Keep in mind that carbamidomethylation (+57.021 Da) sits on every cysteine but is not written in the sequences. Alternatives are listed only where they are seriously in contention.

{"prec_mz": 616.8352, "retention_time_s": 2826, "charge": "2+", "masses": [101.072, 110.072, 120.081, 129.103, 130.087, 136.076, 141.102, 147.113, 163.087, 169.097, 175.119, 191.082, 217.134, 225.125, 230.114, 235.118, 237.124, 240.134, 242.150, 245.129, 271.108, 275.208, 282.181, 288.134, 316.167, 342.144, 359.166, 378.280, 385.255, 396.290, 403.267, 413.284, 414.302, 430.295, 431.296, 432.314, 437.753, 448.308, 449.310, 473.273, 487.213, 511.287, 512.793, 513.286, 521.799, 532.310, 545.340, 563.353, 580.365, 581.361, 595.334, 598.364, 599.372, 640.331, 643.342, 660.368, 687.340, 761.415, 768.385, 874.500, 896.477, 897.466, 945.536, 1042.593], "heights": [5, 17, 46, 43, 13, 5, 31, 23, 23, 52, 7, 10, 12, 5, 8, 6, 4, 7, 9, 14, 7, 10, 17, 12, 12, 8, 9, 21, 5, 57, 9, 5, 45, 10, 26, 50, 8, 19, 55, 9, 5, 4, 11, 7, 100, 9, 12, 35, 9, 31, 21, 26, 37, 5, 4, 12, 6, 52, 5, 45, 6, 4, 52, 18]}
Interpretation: (carb)-FPALTQEQKK
Certainty: confident, 99%
Next best: none in contention
Formula: C55H89N15O17
Precursor error: -0.2 ppm
Intensity explained: 45%
Organism: Homo sapiens
Order not fixed by the main ion series: none
Fragment annotation: y9(2+) = 521.799 | y8 = 945.536 | y6 = 761.415 | immonium F = 120.081 | y7 = 874.500 | y1-18 = 129.103 | y1 = 147.113 | a1 = 163.087 | y9 = 1042.593 | int. PAL = 282.181 | y1-17 = 130.087 | y5 = 660.368 | b2 = 288.134 | y9-18(2+) = 512.793 | b1 = 191.082 | y2 = 275.208 | y3 = 403.267 | y4 = 532.310 | y8(2+) = 473.273 | y7(2+) = 437.753 | y9-17(2+) = 513.286 | immonium Q = 101.072 | y3-18 = 385.255 | int. PALTQE = 640.331 | int. TQEQ = 487.213 | y5-17 = 643.342 | int. PALTQ = 511.287

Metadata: Source species: Homo sapiens. Sample details: material: liver tissue; method: LC-MS/MS, Q Exactive HF. Cleavage enzyme: trypsin. Precursor fragmentation: HCD.